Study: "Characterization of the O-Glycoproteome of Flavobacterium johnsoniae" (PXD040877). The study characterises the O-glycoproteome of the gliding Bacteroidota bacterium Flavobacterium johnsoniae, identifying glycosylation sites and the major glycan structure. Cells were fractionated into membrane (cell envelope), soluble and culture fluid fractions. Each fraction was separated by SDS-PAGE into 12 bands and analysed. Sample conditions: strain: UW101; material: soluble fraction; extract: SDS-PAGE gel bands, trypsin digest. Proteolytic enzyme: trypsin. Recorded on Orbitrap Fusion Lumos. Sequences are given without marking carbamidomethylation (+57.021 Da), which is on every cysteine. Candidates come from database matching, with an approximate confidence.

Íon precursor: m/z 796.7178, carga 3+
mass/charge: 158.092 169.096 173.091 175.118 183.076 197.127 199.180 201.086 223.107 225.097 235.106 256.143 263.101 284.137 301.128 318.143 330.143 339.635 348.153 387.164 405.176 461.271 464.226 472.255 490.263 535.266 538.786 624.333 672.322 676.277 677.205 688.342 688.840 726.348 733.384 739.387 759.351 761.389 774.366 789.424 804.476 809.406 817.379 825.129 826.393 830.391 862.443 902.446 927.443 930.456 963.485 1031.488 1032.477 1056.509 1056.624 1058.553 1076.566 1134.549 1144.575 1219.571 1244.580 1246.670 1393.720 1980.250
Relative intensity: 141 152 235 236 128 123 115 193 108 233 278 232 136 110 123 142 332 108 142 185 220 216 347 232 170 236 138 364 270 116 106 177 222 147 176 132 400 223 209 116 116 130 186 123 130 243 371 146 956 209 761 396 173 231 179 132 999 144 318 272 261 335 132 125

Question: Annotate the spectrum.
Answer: 175.118 (y1), 535.266 (y4), 672.322 (y5), 759.351 (y6), 830.391 (y7), 927.443 (y8), 464.226 (y8^2), 1244.580 (y11), 739.387 (b7), 902.446 (b8), 1031.488 (b9), 1144.575 (b10), 158.092 (y1-NH3), 318.143 (int. PGY)

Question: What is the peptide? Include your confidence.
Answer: LGVGFHQYELPGYPASHSCLR
Posterior probability: 0.99
Close rivals: none in contention

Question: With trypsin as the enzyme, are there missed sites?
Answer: Missed sites: 0.

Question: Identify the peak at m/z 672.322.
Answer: The signal at m/z 672.322 is annotated y5: the last 5 residues (HSCLR), charge 1+.

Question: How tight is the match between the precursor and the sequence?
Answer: Calculated m/z: 796.7233; error: -6.9 ppm.

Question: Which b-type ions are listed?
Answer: b7, b8, b9 and b10.